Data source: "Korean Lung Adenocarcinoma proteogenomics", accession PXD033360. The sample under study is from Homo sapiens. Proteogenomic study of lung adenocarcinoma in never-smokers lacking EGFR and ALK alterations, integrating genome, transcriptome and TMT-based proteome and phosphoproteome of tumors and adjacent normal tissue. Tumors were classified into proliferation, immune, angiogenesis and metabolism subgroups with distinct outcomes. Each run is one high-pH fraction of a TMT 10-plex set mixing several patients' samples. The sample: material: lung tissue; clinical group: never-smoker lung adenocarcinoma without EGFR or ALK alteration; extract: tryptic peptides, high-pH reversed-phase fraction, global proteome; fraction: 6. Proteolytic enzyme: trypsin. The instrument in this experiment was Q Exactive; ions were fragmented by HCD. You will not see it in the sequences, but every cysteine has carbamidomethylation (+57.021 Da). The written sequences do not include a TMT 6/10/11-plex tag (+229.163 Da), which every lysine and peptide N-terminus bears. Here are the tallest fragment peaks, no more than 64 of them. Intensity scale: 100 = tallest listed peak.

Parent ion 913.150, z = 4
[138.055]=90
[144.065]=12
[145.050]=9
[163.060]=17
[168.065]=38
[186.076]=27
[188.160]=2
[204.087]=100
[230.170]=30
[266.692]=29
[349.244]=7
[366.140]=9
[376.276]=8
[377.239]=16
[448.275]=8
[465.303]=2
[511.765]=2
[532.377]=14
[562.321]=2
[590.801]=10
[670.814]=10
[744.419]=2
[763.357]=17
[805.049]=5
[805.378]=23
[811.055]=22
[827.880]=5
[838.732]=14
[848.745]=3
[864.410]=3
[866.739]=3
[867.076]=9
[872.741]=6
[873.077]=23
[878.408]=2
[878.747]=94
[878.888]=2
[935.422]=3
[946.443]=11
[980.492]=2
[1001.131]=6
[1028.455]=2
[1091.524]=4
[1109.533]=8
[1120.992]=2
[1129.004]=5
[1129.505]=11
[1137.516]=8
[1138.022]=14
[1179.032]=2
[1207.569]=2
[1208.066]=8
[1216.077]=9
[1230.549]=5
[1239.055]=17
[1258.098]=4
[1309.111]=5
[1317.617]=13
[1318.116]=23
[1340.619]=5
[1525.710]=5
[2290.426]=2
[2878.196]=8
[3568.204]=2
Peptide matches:
#1 FAN[Glycan:HexNAc2Hex5]NTEGQCGTCTNDRK via the M+2 peak [0.90]
Molecular formula: C138[13C]8H237N31[15N]2O70S2 | Explained intensity: 73% | Source protein: Mucin-5AC (MUC5AC, P98088) | Protein's organism: Homo sapiens
Explained peaks:
m/z 138.055: HexNAc fragment
m/z 144.065: HexNAc fragment
m/z 168.065: HexNAc-2H2O
m/z 186.076: HexNAc-H2O
m/z 204.087: HexNAc
m/z 230.170: cleaved tag
m/z 266.692: y2 2+
m/z 349.244: a1
m/z 366.140: HexHexNAc
m/z 376.276: y1
m/z 377.239: b1
m/z 448.275: b2
m/z 511.765: y6 2+
m/z 532.377: y2
m/z 562.321: b3
m/z 590.801: y8 2+
m/z 670.814: y9 2+
m/z 744.419: y4-NH3
m/z 763.357: y11 2+
m/z 811.055: Y0 3+
m/z 827.880: y12 2+
m/z 878.408: y13 2+
m/z 878.747: Y1 3+
m/z 935.422: y14 2+
m/z 946.443: b7-NH3
m/z 1028.455: b16 2+
m/z 1091.524: b8
m/z 1216.077: Y0 2+
m/z 1317.617: Y1 2+
m/z 1318.116: Y1 2+ isotope
m/z 1340.619: y9
m/z 1525.710: y11